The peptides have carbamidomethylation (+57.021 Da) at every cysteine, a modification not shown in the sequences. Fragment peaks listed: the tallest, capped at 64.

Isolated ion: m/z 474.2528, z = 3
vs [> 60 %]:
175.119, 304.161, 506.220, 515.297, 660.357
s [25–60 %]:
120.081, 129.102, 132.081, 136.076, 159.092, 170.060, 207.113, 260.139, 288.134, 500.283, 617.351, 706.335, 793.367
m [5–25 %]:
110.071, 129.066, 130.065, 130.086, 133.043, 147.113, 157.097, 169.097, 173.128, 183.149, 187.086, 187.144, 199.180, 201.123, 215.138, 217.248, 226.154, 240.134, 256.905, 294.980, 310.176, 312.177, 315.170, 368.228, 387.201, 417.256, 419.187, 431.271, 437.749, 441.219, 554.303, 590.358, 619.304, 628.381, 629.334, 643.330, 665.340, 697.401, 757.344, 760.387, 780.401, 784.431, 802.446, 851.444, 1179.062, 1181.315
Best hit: KPAAFISSISDER (99%)
Modifications: none
Formula: C62H101N17O21
Error: +0.5 ppm
Share of listed intensity explained: 41%
Cleavages seen: 10 of 12
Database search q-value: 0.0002
Precursor neutral mass: 1419.737 Da
Annotation:
y2 304.16
y4 506.22
b5 515.30
y1 175.12
y7 793.37
immonium F 120.08
int. PAAFI 500.28
y6 706.34
b6 628.38
y5 619.30
b8 802.45
int. PAAF 387.20
y3 419.19
int. PAA 240.13
b8-18 784.43
b4 368.23
b2 226.15
b7-18 697.40

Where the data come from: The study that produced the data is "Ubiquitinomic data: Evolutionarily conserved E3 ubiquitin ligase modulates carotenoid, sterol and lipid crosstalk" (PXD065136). The sample was taken from Phaffia rhodozyma. Recorded for this sample: strain: CBS 6938; genotype: wild type; material: cells; time: 12 h culture; extract: K-ε-GG ubiquitin remnant peptide enrichment. Proteolysis was carried out with trypsin. Fragmentation: HCD; instrument: Q Exactive HF-X.